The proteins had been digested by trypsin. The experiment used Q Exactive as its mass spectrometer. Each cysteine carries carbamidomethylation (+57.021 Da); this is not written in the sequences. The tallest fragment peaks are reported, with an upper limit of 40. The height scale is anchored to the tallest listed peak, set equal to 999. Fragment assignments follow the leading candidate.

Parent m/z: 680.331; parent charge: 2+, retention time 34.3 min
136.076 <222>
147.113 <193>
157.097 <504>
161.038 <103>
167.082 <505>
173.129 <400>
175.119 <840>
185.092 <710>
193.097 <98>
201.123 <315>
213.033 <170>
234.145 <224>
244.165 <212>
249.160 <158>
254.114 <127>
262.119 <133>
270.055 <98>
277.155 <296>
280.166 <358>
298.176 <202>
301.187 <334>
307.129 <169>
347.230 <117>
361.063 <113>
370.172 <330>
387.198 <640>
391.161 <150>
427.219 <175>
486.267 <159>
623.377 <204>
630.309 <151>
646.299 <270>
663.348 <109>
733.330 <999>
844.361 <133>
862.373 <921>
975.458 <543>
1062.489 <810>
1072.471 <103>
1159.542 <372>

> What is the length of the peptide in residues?
12 amino acid residues.

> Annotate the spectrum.
175.119 y1 +R; 387.198 y3 +PD; 486.267 y4 +V; 646.299 y5 +C; 733.330 y6 +S; 862.373 y7 +E; 975.458 y8 +L; 1062.489 y9 +S; 1159.542 y10 +P; 201.123 b2 +LS; 298.176 b3 +P; 370.172 y3-NH3; 844.361 y7-H2O; 280.166 b3-H2O; 173.129 a2; 157.097 int. SP-CO; 167.082 int. SP-H2O; 185.092 int. SP; 427.219 int. PSLE

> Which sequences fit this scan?
LSPSLESCVPDR
Confidence: secure, 99%
Other candidates: none close

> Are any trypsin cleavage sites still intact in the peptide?
No site was missed.